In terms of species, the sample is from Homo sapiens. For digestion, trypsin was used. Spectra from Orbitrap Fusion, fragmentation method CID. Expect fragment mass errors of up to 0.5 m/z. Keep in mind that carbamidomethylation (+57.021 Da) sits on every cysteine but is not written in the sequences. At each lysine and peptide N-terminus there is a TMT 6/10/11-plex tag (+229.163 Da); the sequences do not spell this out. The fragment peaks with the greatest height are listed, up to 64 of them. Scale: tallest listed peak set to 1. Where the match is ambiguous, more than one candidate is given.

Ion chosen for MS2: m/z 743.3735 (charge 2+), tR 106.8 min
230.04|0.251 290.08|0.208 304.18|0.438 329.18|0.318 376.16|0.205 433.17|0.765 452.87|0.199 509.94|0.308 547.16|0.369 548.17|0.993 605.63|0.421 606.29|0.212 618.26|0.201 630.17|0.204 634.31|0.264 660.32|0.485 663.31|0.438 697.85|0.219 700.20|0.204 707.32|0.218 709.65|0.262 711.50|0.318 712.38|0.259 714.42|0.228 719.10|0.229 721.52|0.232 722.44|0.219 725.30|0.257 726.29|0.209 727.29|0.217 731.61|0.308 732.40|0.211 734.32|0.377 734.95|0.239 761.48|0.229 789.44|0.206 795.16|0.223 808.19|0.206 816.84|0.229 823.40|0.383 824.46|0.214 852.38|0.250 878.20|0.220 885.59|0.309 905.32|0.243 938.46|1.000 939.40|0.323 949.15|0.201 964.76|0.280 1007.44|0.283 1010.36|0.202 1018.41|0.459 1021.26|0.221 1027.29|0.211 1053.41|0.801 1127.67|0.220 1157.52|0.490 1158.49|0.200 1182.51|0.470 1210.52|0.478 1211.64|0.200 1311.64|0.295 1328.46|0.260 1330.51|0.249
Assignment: VFALYN(deam)DEER 0.99
Mods: deamidation on N6 | Chemical formula: C64[13C]4H101N14[15N]O22 | Error: -1.7 ppm | Intensity explained: 43% | Cleavages seen: 9 of 9 | Taxon: Homo sapiens | Neutral mass: 1484.732 Da | Order taken from the database: none
Ion assignments:
230.04|0.251 [unknown] 290.08|0.208 [unknown] 304.18|0.438 [y2] 329.18|0.318 [b1] 376.16|0.205 [unknown] 433.17|0.765 [y3] 452.87|0.199 [unknown] 509.94|0.308 [unknown] 547.16|0.369 [b3] 548.17|0.993 [y4] 605.63|0.421 [unknown] 606.29|0.212 [unknown] 618.26|0.201 [unknown] 630.17|0.204 [unknown] 634.31|0.264 [unknown] 660.32|0.485 [b4] 663.31|0.438 [y5] 697.85|0.219 [unknown] 700.20|0.204 [unknown] 707.32|0.218 [unknown] 709.65|0.262 [unknown] 711.50|0.318 [unknown] 712.38|0.259 [unknown] 714.42|0.228 [unknown] 719.10|0.229 [unknown] 721.52|0.232 [unknown] 722.44|0.219 [unknown] 725.30|0.257 [unknown] 726.29|0.209 [unknown] 727.29|0.217 [unknown] 731.61|0.308 [unknown] 732.40|0.211 [unknown] 734.32|0.377 [p-18^2] 734.95|0.239 [unknown] 761.48|0.229 [unknown] 789.44|0.206 [unknown] 795.16|0.223 [unknown] 808.19|0.206 [unknown] 816.84|0.229 [unknown] 823.40|0.383 [b5] 824.46|0.214 [b5+i] 852.38|0.250 [unknown] 878.20|0.220 [unknown] 885.59|0.309 [unknown] 905.32|0.243 [unknown] 938.46|1.000 [b6] 939.40|0.323 [y7] 949.15|0.201 [unknown] 964.76|0.280 [unknown] 1007.44|0.283 [unknown] 1010.36|0.202 [y8] 1018.41|0.459 [unknown] 1021.26|0.221 [unknown] 1027.29|0.211 [unknown] 1053.41|0.801 [b7] 1127.67|0.220 [unknown] 1157.52|0.490 [y9] 1158.49|0.200 [y9+i] 1182.51|0.470 [b8] 1210.52|0.478 [unknown] 1211.64|0.200 [unknown] 1311.64|0.295 [b9] 1328.46|0.260 [unknown] 1330.51|0.249 [unknown]